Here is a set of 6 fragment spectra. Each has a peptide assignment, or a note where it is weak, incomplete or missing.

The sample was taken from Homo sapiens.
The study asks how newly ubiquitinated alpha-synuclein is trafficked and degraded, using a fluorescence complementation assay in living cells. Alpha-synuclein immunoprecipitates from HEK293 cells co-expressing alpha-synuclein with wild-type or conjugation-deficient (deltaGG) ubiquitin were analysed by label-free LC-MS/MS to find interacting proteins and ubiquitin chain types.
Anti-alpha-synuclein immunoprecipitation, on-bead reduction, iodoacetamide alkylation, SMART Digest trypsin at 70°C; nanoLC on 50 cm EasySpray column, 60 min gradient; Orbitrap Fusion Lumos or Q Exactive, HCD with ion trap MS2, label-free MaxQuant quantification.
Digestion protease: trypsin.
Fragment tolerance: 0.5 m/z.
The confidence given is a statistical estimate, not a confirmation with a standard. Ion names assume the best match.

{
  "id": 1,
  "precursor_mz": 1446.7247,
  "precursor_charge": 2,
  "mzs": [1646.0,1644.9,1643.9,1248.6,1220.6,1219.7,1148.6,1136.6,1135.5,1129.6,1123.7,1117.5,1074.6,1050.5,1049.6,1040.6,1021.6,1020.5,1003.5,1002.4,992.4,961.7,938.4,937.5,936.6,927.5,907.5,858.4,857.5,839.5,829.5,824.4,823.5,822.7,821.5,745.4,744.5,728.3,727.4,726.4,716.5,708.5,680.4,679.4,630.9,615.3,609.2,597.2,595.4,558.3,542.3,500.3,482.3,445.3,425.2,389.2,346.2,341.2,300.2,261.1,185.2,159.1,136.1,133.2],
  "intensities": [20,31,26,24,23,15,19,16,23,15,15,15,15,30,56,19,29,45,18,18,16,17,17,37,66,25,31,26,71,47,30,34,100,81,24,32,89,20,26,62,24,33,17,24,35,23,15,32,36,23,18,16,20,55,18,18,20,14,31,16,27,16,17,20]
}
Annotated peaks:
136.1: immonium Y
159.1: a2
300.2: b3
346.2: y3
445.3: y4
482.3: b5-H2O
500.3: b5
597.2: b6-H2O
615.3: b6
679.4: y6
716.5: y14-H2O++ or a7
726.4: b7-H2O
727.4: b7-H2O isotope
744.5: b7
745.4: b7 isotope
822.7: y16++
823.5: y8
824.4: y8 isotope
829.5: a8
839.5: b8-H2O
857.5: b8
858.4: b8 isotope
927.5: y17-H2O++
936.6: y9
937.5: y9 isotope
1002.4: b9-H2O
1003.5: b9-NH3
1020.5: b9
1021.6: b9 isotope
1049.6: y10
1050.5: y10 isotope
1074.6: y19++
1148.6: y11
1219.7: y12
1220.6: a10
1248.6: b10
1643.9: y16
1644.9: y16 isotope
Possible identities:
  EGILSDEIYC[+125.0477]PPETAVLLGSYAVQAK selected as M+1 (90%)
Species: Homo sapiens
Measured neutral mass: 2891.435 Da (M+1 peak)

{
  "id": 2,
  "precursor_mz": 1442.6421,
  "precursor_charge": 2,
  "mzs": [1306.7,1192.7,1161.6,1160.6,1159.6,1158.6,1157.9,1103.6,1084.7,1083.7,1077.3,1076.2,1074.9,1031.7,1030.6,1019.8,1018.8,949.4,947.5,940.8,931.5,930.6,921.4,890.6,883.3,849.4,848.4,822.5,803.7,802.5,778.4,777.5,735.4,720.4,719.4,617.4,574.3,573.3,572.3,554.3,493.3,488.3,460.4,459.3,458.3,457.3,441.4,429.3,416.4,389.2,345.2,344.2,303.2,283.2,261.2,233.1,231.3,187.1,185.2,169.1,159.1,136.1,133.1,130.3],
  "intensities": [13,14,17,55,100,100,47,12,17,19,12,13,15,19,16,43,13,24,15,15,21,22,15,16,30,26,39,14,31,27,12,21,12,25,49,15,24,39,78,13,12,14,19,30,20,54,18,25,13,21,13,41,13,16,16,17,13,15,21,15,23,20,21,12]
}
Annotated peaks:
303.2: y2
344.2: b3
416.4: y3
429.3: a4
457.3: b4
458.3: b4 isotope
554.3: b5-H2O
572.3: b5
573.3: b5 isotope
719.4: b6
720.4: b6 isotope
802.5: y6
848.4: b7
849.4: b7 isotope
921.4: a8
930.6: y7
949.4: b8
1083.7: y20++
1103.6: b10-H2O
1158.6: y9
Possible identities:
  [+42.0106]-ADDLDFETGDAGASATFPMQC[+125.0477]SALRK (40%)
Measured neutral mass: 2883.270 Da

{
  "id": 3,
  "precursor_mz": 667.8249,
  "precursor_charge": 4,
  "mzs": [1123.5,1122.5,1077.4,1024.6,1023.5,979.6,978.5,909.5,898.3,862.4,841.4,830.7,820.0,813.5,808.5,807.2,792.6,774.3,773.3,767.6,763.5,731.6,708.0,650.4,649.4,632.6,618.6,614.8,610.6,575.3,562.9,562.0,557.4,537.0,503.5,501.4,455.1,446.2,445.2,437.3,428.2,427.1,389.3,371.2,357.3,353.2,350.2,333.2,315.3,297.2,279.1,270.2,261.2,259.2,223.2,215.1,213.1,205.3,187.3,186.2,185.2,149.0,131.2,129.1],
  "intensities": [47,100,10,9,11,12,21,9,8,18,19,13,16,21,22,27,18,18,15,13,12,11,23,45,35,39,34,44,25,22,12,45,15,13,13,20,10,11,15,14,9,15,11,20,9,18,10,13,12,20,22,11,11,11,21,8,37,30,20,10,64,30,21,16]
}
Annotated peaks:
129.1: y1-H2O
185.2: a2
213.1: b2
350.2: b3
437.3: b8++
708.0: b12++
763.5: b13-H2O++
808.5: y7
841.4: y14++ or b22+++
898.3: y15++
909.5: y8
1023.5: y9 or b18++
Possible identities:
  VLHEAEGHIVTC[+125.0477]ETNTGEVYRGK selected as M+1 (80%)
  VLHEAEGHIVTC[+125.0477]ETN[+0.9840]TGEVYRGK (5%)
Species: Homo sapiens
Measured neutral mass: 2667.270 Da (M+1 peak)

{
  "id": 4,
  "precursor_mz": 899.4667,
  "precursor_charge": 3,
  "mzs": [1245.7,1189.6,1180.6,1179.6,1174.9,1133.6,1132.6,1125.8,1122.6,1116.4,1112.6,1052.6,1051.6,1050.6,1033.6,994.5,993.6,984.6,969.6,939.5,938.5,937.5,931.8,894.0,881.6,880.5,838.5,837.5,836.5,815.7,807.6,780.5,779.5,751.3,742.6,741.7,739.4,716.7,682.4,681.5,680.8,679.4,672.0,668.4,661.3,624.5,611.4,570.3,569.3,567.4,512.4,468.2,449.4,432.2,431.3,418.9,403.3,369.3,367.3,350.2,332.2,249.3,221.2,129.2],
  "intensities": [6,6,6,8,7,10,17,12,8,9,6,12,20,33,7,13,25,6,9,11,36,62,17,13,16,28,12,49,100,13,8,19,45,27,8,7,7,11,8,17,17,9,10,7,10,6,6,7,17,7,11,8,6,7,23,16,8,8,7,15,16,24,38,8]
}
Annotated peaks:
249.3: a2
512.4: b10++
661.3: b6
668.4: b13++
1179.6: b11
1189.6: b22++
Possible identities:
  FELTGIPPAPRGVPQIEVTFDIDAN (30%)
Measured neutral mass: 2695.378 Da

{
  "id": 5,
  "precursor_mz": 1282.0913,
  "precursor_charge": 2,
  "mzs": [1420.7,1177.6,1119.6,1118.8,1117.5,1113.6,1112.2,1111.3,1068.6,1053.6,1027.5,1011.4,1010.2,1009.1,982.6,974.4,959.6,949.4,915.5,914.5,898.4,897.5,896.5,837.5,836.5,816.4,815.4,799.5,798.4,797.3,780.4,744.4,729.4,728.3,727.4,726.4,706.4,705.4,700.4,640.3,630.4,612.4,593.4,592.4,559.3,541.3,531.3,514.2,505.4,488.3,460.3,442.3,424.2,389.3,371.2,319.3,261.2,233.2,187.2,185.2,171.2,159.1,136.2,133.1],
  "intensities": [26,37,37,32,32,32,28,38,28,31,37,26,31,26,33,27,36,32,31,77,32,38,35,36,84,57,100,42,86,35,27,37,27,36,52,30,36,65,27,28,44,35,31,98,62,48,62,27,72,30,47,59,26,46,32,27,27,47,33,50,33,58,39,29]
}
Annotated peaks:
319.3: y3
442.3: b5-H2O
460.3: b5
505.4: y5
531.3: a6
541.3: b6-H2O
559.3: b6
592.4: y6
593.4: y6 isotope
612.4: b7-H2O
630.4: b7
705.4: y7
706.4: y7 isotope
726.4: b8-H2O
727.4: b8-NH3
744.4: b8
798.4: b9-NH3
799.5: b9-NH3 isotope
815.4: b9
816.4: b9 isotope
836.5: y8
837.5: y8 isotope
896.5: b10-H2O
897.5: b10-NH3
914.5: b10
915.5: b10 isotope
1027.5: b11
1177.6: y10
1420.7: y13
Possible identities:
  AEGSDVANAVLDGADC[+125.0477]IMLSGETAK selected as M+1 (90%)
Species: Homo sapiens
Measured neutral mass: 2562.168 Da (M+1 peak)

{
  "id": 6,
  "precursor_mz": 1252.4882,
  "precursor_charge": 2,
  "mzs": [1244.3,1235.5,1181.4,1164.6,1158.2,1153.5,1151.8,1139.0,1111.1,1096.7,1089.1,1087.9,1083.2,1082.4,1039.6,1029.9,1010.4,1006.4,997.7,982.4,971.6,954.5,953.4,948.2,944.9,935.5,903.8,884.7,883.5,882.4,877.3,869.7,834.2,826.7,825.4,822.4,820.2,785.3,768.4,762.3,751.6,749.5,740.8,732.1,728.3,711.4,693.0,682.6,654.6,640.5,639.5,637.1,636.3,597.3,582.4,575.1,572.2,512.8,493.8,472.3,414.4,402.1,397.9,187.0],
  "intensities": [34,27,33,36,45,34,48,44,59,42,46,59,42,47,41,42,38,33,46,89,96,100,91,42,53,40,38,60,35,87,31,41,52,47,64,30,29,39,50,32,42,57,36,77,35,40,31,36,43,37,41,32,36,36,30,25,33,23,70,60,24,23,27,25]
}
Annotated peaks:
402.1: b4
597.3: y5
711.4: y7
768.4: y8
822.4: b8-NH3
825.4: y9
882.4: y10
883.5: y10 isotope
953.4: y11 or b10
1010.4: b11
1181.4: b14
Possible identities:
  TDNAGDQHGGGGGGGGGAGAAGGGGGGENYD (90%)
Theoretical neutral mass: 2502.9617 Da
Share of listed intensity explained: 18%
Species: Homo sapiens
Measured neutral mass: 2502.962 Da